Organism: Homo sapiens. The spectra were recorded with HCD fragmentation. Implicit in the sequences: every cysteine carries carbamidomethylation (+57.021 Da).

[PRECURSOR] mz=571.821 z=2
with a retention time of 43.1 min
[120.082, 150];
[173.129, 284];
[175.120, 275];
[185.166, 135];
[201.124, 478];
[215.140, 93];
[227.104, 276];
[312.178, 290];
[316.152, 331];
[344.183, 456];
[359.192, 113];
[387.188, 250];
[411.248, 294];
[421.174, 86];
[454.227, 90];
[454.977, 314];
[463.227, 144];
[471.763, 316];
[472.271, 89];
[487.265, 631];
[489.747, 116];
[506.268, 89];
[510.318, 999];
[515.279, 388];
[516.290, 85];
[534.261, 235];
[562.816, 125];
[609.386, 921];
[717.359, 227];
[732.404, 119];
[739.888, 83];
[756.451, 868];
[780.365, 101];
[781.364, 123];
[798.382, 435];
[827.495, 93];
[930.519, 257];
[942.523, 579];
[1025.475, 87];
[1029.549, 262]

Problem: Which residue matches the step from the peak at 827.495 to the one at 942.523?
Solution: A residue mass of 115.027, that of aspartate (D), matches the observed gap of 115.028.

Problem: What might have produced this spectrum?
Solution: LSDAFVVVHR - 99%

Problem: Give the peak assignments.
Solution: 175.120 y1 | 312.178 y2 | 411.248 y3 | 510.318 y4 | 609.386 y5 | 756.451 y6 | 827.495 y7 | 942.523 y8 | 471.763 y8²⁺ | 1029.549 y9 | 515.279 y9²⁺ | 201.124 b2 | 316.152 b3 | 387.188 b4 | 534.261 b5 | 732.404 b7 | 506.268 y9-H2O²⁺ | 173.129 a2 | 359.192 a4 | 562.816 p-H2O²⁺ | 421.174 SDAF internal | 120.082 F immonium

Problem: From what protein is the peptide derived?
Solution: Plexin domain-containing protein 2 (PLXDC2, Q6UX71), residues 280 to 289.

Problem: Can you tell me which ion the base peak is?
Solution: Ion: y4. m/z: 510.318. Corresponds to the last 4 residues (VVHR), charge 1+.